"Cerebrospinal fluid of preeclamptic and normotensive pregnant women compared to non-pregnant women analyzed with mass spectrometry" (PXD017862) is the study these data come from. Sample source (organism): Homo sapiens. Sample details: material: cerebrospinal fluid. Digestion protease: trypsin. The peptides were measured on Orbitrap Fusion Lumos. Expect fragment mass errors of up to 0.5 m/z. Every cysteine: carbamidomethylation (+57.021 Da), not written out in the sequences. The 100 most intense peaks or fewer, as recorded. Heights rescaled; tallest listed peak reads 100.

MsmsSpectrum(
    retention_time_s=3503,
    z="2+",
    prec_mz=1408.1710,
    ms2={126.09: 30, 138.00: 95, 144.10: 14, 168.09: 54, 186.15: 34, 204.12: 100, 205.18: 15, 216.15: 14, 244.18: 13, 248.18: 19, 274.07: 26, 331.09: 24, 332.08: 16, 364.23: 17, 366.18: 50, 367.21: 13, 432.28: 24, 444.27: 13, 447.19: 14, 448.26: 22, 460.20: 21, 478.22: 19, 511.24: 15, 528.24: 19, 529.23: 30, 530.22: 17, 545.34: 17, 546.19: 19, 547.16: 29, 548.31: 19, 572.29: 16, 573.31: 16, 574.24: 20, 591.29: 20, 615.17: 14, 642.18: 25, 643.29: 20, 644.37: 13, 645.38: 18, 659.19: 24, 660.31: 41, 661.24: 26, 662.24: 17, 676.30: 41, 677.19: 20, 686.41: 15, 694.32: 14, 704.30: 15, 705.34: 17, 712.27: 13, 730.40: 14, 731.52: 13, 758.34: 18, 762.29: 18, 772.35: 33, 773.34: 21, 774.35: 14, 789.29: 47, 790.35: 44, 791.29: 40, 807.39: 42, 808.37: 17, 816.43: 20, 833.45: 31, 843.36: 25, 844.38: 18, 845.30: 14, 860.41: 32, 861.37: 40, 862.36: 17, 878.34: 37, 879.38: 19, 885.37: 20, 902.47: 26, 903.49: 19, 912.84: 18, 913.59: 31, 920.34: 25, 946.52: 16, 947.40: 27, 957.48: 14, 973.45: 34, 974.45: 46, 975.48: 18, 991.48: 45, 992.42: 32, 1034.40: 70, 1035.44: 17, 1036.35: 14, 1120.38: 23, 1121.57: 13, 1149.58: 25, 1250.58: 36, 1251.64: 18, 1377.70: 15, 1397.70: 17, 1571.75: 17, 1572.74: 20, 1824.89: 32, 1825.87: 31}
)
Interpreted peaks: 248.18 y2 +TK, 448.26 y4 +SI, 705.34 y6 +QE, 833.45 y7 +Q, 947.40 y8 +N, 1034.40 y9 +S, 1149.58 y10 +D, 1250.58 y11 +T, 1397.70 y12 +F, 1571.75 y14 +SS, 1824.89 y17 +PGV, 444.27 b4, 545.34 b5 +T, 660.31 b6 +D, 807.39 b7 +F, 920.34 b8 +L, 991.48 b9 +A, 816.43 y7-NH3, 528.24 b5-NH3, 789.29 b7-H2O, 902.47 b8-H2O, 973.45 b9-H2O, 974.45 b9-NH3, 808.37 b7 13C, 975.48 b9-NH3 13C, 992.42 b9 13C, 1035.44 y9 13C, 1251.64 y11 13C, 1572.74 y14 13C, 1825.87 y17 13C
Peptide: LSENTDFLAPGVSSFTDSNQQESITK
Confidence in the match: secure, 99%
Other candidates: none found
Modifications: none
Elemental formula: C120H187N31O47
Mass error: +2.8 ppm
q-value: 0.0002
Neutral mass: 2814.327 Da